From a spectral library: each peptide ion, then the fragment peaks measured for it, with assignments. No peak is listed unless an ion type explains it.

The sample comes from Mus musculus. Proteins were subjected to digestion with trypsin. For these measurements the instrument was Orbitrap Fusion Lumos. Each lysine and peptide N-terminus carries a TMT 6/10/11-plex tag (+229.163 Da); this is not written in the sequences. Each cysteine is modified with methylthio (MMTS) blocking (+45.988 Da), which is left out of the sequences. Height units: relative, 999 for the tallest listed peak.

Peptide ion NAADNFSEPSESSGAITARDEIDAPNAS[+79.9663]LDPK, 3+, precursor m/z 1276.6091
m/z: 230.1701; h: 185; label: intact tag
m/z: 316.2184; h: 14; label: a1
m/z: 344.2132; h: 77; label: b1
m/z: 376.2758; h: 60; label: y1
m/z: 387.2554; h: 36; label: a2
m/z: 415.2501; h: 73; label: b2
m/z: 455.3183; h: 12; label: y2-H2O
m/z: 473.3284; h: 999; label: y2
m/z: 486.2872; h: 52; label: b3
m/z: 588.3556; h: 20; label: y3
m/z: 601.3140; h: 178; label: b4
m/z: 698.3303; h: 11; label: b5-NH3
m/z: 715.3565; h: 62; label: b5
m/z: 770.4620; h: 15; label: y5-H3PO4
m/z: 834.4305; h: 24; label: a6
m/z: 841.4958; h: 13; label: y6-H3PO4
m/z: 862.4252; h: 38; label: b6
m/z: 949.4570; h: 40; label: b7
m/z: 1050.5001; h: 20; label: a8
m/z: 1052.5928; h: 27; label: y8-H3PO4
m/z: 1060.4885; h: 19; label: b8-H2O
m/z: 1061.4813; h: 26; label: b8-NH3
m/z: 1078.4990; h: 89; label: b8
m/z: 1123.6290; h: 42; label: y9-H3PO4
m/z: 1125.5277; h: 12; label: b20++
m/z: 1295.5952; h: 19; label: b23-NH3++
m/z: 1304.1012; h: 28; label: b23++
m/z: 1304.6028; h: 69; label: b23++ isotope
Posterior probability: 0.99

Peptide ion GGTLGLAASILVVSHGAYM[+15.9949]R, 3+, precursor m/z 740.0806
m/z: 110.0713; h: 305; label: imm. H
m/z: 136.0757; h: 157; label: imm. Y
m/z: 175.1189; h: 176; label: y1
m/z: 230.1702; h: 999; label: intact tag
m/z: 549.2786; h: 176; label: y5-CH4SO
m/z: 615.3669; h: 421; label: b5
m/z: 686.3373; h: 99; label: y6-CH4SO
m/z: 728.4512; h: 417; label: b6
m/z: 734.4100; h: 242; label: precursor-NH3+++
m/z: 750.3356; h: 93; label: y6
m/z: 773.3682; h: 270; label: y7-CH4SO
m/z: 799.4860; h: 208; label: b7
m/z: 837.3670; h: 172; label: y7
m/z: 870.5243; h: 151; label: b8
m/z: 872.4370; h: 275; label: y8-CH4SO
m/z: 936.4364; h: 148; label: y8
m/z: 939.5431; h: 411; label: b9-H2O
m/z: 957.5569; h: 357; label: b9
m/z: 971.5044; h: 324; label: y9-CH4SO
m/z: 1035.5071; h: 102; label: y9
m/z: 1084.5868; h: 157; label: y10-CH4SO
m/z: 1282.7966; h: 87; label: b12
Posterior probability: 0.99

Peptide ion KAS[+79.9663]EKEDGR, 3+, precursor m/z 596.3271
m/z: 175.1190; h: 18; label: y1
m/z: 230.1702; h: 58; label: intact tag
m/z: 232.1404; h: 110; label: y2
m/z: 347.1674; h: 12; label: y3
m/z: 481.7586; h: 11; label: y6++
m/z: 563.6682; h: 999; label: precursor-H3PO4+++
m/z: 671.9194; h: 12; label: b6-H3PO4++
m/z: 729.4317; h: 150; label: b7-H3PO4++
m/z: 778.4205; h: 19; label: b7++
Posterior probability: 0.99

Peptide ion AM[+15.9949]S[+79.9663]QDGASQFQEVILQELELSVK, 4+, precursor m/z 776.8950
m/z: 101.0708; h: 65; label: imm. Q
m/z: 102.0549; h: 98; label: imm. E
m/z: 120.0807; h: 381; label: imm. F
m/z: 183.1127; h: 48; label: internal-LS-H2O
m/z: 201.1232; h: 70; label: internal-LS
m/z: 215.1389; h: 113; label: internal-EL-CO
m/z: 216.0978; h: 103; label: internal-SQ
m/z: 225.1231; h: 55; label: internal-EL-H2O
m/z: 229.1182; h: 53; label: internal-EV
m/z: 230.1134; h: 39; label: internal-QE-CO
m/z: 230.1701; h: 274; label: intact tag
m/z: 240.0979; h: 64; label: internal-QE-H2O
m/z: 242.1498; h: 134; label: internal-LQ
m/z: 243.1338; h: 175; label: internal-EL
m/z: 244.0926; h: 56; label: internal-QD
m/z: 258.1084; h: 253; label: internal-QE
m/z: 276.1341; h: 112; label: internal-QF
m/z: 301.2072; h: 45; label: b1
m/z: 342.2021; h: 42; label: internal-EVI
m/z: 355.2339; h: 44; label: internal-ILQ
m/z: 357.1767; h: 91; label: internal-QEV
m/z: 371.1925; h: 143; label: internal-LQE
m/z: 376.2758; h: 999; label: y1
m/z: 405.1769; h: 116; label: internal-FQE
m/z: 448.2428; h: 61; label: b2
m/z: 470.2616; h: 41; label: internal-QEVI
m/z: 475.3442; h: 576; label: y2
m/z: 484.2768; h: 67; label: internal-ILQE
m/z: 500.2355; h: 38; label: internal-QELE
m/z: 504.2457; h: 41; label: internal-FQEV
m/z: 517.2643; h: 45; label: b3-H3PO4
m/z: 544.3655; h: 40; label: y3-H2O
m/z: 562.3763; h: 952; label: y3
m/z: 645.3231; h: 82; label: b4-H3PO4
m/z: 675.4604; h: 495; label: y4
m/z: 760.3495; h: 65; label: b5-H3PO4
m/z: 786.4916; h: 60; label: y5-H2O
m/z: 794.3226; h: 115; label: b5-CH4SO
m/z: 804.5027; h: 293; label: y5
m/z: 817.3710; h: 82; label: b6-H3PO4
m/z: 858.3265; h: 109; label: b5
m/z: 888.4090; h: 143; label: b7-H3PO4
m/z: 915.3481; h: 147; label: b6
m/z: 917.5867; h: 118; label: y6
m/z: 975.4396; h: 50; label: b8-H3PO4
m/z: 986.3854; h: 322; label: b7
m/z: 1046.6288; h: 108; label: y7
m/z: 1055.4070; h: 77; label: b8-H2O
m/z: 1103.4980; h: 67; label: b9-H3PO4
m/z: 1174.6871; h: 39; label: y8
m/z: 1183.4664; h: 82; label: b9-H2O
m/z: 1201.4758; h: 67; label: b9
m/z: 1287.7743; h: 43; label: y9
m/z: 1348.5411; h: 54; label: b10
Posterior probability: 0.99